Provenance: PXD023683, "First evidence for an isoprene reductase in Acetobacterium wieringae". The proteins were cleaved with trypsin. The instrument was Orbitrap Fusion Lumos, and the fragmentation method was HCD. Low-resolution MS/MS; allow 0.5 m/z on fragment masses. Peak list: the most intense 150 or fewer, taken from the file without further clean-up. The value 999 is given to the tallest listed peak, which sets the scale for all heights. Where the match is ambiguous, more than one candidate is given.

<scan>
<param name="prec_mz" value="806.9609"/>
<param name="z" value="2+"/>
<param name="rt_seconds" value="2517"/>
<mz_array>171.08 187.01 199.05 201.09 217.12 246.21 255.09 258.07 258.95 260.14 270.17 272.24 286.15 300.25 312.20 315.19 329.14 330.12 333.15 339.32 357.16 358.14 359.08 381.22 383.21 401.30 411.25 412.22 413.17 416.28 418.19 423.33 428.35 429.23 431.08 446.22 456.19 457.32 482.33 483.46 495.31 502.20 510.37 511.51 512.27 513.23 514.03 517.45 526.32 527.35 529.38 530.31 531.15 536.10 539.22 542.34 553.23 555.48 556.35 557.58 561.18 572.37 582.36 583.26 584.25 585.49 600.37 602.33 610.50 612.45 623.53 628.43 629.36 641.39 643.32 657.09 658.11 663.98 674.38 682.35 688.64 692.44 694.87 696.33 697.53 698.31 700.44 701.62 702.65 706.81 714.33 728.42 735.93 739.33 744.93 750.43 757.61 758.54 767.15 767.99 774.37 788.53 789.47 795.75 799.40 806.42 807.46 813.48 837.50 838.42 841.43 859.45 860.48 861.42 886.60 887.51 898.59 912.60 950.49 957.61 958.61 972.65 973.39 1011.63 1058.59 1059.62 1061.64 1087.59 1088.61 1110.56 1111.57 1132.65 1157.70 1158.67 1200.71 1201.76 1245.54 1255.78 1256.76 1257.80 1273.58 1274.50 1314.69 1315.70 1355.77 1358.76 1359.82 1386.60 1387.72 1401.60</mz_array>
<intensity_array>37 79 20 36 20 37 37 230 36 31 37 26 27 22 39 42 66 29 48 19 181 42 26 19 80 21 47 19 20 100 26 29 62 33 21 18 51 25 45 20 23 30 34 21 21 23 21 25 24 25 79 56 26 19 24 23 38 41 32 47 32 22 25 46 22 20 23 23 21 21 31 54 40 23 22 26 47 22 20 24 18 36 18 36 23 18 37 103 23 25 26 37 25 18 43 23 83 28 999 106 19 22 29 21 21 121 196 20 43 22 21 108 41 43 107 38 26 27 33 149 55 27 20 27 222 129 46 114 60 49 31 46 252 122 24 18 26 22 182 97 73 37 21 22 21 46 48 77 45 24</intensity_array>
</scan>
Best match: GEAVVVTAEEVIGIVK
Reliability: confident, 99%
Modifications: none; Formula: C72H125N17O24; Calculated monoisotopic mass: 1611.9083 Da; Share of listed intensity explained: 31%; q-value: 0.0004; Neutral mass: 1611.907 Da; Order not fixed by the main ion series: G1-E2, E10-V11, G13-I14, V15-K16
Peaks accounted for:
ion	m/z
b(2)	187.01
y(2)	246.21
b(3)	258.07
a(4)	329.14
b(4)	357.16
b(4) M+1	358.14
y(4)	416.28
a(5)	428.35
b(5)	456.19
a(6)	527.35
y(5)	529.38
y(7)	757.61
y(7) M+1	758.54
y(8)	886.60
y(8) M+1	887.51
y(9)	957.61
y(9) M+1	958.61
y(10)	1058.59
y(10) M+1	1059.62
y(11)	1157.70
y(11) M+1	1158.67
y(12)	1256.76
y(12) M+1	1257.80
y(13)	1355.77